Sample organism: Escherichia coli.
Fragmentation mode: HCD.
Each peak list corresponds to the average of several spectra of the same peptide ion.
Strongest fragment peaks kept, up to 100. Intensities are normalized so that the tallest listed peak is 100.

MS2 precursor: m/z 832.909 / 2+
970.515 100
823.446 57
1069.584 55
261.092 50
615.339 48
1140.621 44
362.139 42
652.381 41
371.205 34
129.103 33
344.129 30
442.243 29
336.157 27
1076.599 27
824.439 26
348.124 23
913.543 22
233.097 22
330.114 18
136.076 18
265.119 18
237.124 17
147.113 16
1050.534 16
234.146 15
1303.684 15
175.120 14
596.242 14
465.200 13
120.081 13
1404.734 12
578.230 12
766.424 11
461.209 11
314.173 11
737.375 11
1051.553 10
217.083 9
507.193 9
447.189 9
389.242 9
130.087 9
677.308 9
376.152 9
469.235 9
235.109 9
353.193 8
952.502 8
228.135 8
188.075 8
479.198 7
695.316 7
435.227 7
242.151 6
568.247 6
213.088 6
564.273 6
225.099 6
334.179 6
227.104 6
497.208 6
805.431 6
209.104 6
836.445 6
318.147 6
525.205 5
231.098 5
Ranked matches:
- METYAVFGNPIAHSK - very strong, 99%
Elemental formula: C75H113N19O22S; Intensity explained: 74%; Protein's organism: Escherichia coli; Residues whose order the peaks leave open: M1-E2, P10-I11
Peak identities: y1+ +K = 147.113; y2+ +S = 234.146; y3+ +H = 371.205; y4+ +A = 442.243; y6+ +PI = 652.381; y7+ +N = 766.424; y8+ +G = 823.446; y9+ +F = 970.515; y10+ +V = 1069.584; y11+ +A = 1140.621; y12+ +Y = 1303.684; y13+ +T = 1404.734; b2+ +ME = 261.092; b3+ +T = 362.139; b4+ +Y = 525.205; b5+ +A = 596.242; b6+ +V = 695.316; y1-H2O+ = 129.103; y1-NH3+ = 130.087; y3-H2O+ = 353.193; y8-H2O+ = 805.431; y9-H2O+ = 952.502; b3-H2O+ = 344.129; b4-H2O+ = 507.193; b5-H2O+ = 578.230; a2+ = 233.097; a4+ = 497.208; a5+ = 568.247; int. AH = 209.104; int. ET-H2O = 213.088; int. HS = 225.099; int. ET = 231.098; int. YA = 235.109; int. TY-CO = 237.124; int. TY = 265.119; int. TYA-H2O = 318.147; int. YAV = 334.179; int. TYA = 336.157; int. TYAV = 435.227; int. ETYA = 465.200; immonium F = 120.081; immonium Y = 136.076; y8+ M+1 = 824.439